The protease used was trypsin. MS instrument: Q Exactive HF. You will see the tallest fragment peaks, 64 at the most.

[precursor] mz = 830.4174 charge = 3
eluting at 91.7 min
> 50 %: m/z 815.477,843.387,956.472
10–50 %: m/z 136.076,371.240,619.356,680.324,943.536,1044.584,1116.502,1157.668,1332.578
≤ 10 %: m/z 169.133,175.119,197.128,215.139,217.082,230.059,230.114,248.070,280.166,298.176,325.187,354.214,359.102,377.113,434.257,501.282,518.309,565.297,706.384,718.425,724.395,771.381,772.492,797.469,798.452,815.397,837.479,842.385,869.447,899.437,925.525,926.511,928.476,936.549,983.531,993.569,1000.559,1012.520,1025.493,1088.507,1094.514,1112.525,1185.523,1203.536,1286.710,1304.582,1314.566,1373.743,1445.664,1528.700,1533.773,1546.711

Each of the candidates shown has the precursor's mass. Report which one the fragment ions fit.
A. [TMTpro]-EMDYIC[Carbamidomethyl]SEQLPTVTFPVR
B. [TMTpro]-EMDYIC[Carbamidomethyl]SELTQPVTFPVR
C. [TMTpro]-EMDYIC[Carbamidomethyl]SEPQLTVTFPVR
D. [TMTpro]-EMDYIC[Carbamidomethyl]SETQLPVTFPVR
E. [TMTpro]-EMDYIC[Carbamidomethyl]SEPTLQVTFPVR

Candidate B.

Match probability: 0.99
Peak identities: y1 at 175.119, y3 at 371.240, y4 at 518.309, y5 at 619.356, y6 at 718.425, y7 at 815.477, y8 at 943.536, y9 at 1044.584, y10 at 1157.668, y11 at 1286.710, y12 at 1373.743, y13 at 1533.773, b1 at 434.257, b2 at 565.297, b3 at 680.324, b4 at 843.387, b5 at 956.472, b6 at 1116.502, b7 at 1203.536, b8 at 1332.578, b9 at 1445.664, b10 at 1546.711, y3-NH3 at 354.214, y4-NH3 at 501.282, y7-H2O at 797.469, y7-NH3 at 798.452, y8-H2O at 925.525, y8-NH3 at 926.511, b7-H2O at 1185.523, b8-H2O at 1314.566, b10-H2O at 1528.700, a4 at 815.397, a5 at 928.476, a6 at 1088.507, a8 at 1304.582, internal-PV-CO at 169.133, internal-PV at 197.128, internal-LT at 215.139, internal-SE at 217.082, internal-C[Carbamidomethyl]S-H2O at 230.059, internal-TQ at 230.114, internal-C[Carbamidomethyl]S at 248.070, internal-PVT-H2O at 280.166, internal-PVT at 298.176, internal-QPV at 325.187, internal-C[Carbamidomethyl]SE-H2O at 359.102, internal-C[Carbamidomethyl]SE at 377.113, imm(Y) at 136.076
Likely co-fragmented peptide: [TMTpro]-FANSLVGVQQQLQAFNTYR [z=3] - b4 at 724.395, y6 at 771.381, b5 at 837.479, y7 at 899.437, b6 at 936.549, b7 at 993.569, y8 at 1012.520